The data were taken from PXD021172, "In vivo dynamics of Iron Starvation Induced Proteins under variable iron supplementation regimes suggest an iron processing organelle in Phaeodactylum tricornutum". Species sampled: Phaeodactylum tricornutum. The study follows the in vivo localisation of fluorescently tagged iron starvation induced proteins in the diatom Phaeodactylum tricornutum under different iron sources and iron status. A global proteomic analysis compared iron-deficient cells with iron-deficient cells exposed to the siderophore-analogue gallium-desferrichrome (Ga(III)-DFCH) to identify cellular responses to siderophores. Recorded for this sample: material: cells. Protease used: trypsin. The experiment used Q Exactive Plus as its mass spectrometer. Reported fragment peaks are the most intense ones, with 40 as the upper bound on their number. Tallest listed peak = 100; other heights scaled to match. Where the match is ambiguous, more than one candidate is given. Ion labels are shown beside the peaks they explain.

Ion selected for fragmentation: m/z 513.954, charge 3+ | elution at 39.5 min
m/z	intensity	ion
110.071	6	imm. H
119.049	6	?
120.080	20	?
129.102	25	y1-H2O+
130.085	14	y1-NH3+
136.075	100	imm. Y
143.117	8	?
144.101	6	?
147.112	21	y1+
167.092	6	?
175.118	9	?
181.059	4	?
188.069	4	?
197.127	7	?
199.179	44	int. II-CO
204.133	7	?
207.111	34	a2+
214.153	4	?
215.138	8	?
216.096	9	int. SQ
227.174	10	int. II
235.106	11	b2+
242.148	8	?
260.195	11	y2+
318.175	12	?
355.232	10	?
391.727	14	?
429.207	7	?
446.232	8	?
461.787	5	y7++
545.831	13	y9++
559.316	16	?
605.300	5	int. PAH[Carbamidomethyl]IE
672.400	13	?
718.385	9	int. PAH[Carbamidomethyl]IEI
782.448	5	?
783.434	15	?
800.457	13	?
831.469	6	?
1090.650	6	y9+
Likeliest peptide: YASQPAH[Carbamidomethyl]IEIILK, speculative, 25%; or YASQPAHIE[Carbamidomethyl]IILK, speculative, 10%
Measured neutral mass: 1538.840 Da